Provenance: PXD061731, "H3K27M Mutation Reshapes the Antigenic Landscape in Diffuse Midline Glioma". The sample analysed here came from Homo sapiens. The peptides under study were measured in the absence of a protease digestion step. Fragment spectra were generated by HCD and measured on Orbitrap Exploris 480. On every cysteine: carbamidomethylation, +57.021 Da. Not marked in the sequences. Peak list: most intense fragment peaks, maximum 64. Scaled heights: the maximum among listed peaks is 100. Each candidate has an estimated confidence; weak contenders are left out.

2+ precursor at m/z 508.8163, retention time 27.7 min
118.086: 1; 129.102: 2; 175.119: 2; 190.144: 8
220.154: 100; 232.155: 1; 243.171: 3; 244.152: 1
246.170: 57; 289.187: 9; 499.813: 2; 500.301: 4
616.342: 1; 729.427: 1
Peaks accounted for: 175.119: y1 | 499.813: precursor-H2O 2+ | 500.301: precursor-NH3 2+ | 616.342: b6 | 729.427: b7
Assignment: RTSASIILR [90%]
PTMs: none
Formula: C43H81N15O13
Calculated monoisotopic mass: 1015.6138 Da
Mass error: +4.1 ppm
Matched intensity: 5%
Bonds covered: 3 of 8
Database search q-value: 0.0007
Source protein: T-complex protein 1 subunit alpha (TCP1, P17987)
Residues: 370-378
Organism: Homo sapiens